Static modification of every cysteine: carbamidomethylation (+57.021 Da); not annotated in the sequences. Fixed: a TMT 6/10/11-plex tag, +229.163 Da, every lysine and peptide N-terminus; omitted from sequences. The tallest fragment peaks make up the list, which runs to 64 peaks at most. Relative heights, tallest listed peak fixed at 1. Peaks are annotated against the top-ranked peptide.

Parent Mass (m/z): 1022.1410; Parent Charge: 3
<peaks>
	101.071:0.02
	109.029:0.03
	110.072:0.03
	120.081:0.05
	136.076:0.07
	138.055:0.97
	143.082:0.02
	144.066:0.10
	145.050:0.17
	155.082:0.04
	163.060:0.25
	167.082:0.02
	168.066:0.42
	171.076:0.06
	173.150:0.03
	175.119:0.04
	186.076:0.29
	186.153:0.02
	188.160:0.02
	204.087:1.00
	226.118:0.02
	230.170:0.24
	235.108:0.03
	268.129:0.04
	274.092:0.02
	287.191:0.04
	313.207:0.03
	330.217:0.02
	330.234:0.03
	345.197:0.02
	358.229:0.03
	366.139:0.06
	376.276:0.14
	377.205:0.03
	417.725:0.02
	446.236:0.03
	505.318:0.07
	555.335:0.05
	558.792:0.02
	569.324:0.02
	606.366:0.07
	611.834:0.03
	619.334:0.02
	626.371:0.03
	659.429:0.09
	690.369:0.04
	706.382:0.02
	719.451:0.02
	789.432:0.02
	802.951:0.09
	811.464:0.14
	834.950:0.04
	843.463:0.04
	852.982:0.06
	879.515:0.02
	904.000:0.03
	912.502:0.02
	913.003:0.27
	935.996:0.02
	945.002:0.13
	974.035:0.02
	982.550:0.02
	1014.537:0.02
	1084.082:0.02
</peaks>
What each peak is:
y1+ +K	376.276
y2+ +E	505.318
y3+ +T	606.366
y4+ +L	719.451
b1+ +M[+15.9949]	377.205
b3+ +LE	619.334
b4+ +A	690.369
b3-CH4SO+	555.335
b4-CH4SO+	626.371
b5-CH4SO+	789.432
ox HexNAc fragment	138.055
ox HexNAc fragment	144.066
ox HexNAc-2H2O	168.066
ox HexNAc-H2O	186.076
ox HexNAc	204.087
ox HexHexNAc	366.139
Y0++	843.463
Y1++	945.002
AY internal	235.108
immonium Y	136.076
tag ion	230.170
Top hit: M[+15.9949]LEAYN[+1378.4757]LTEK (good)
Modified residues: oxidation on M1 and an N-glycan of composition HexNAc2Hex6 on N6
Formula: C121[13C]8H212N16[15N]2O63S
Calculated mass: 3063.3868 Da
Error: +4.7 ppm
Intensity explained: 66%
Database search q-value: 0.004
From protein: Collagen alpha-1(XII) chain (COL12A1, Q99715)
Position in protein: 2523-2532
Protein's organism: Homo sapiens
Precursor neutral mass: 3063.401 Da

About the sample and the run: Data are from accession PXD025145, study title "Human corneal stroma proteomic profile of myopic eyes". Organism: Homo sapiens. The sample: run type: fraction series; material: corneal stroma tissue (surgical lenticule); clinical group: myopia; tmt channels: low myopia (3 pools) and high myopia (3 pools); fraction: fraction 5. Proteins were subjected to digestion with trypsin. Instrument: Q Exactive, HCD.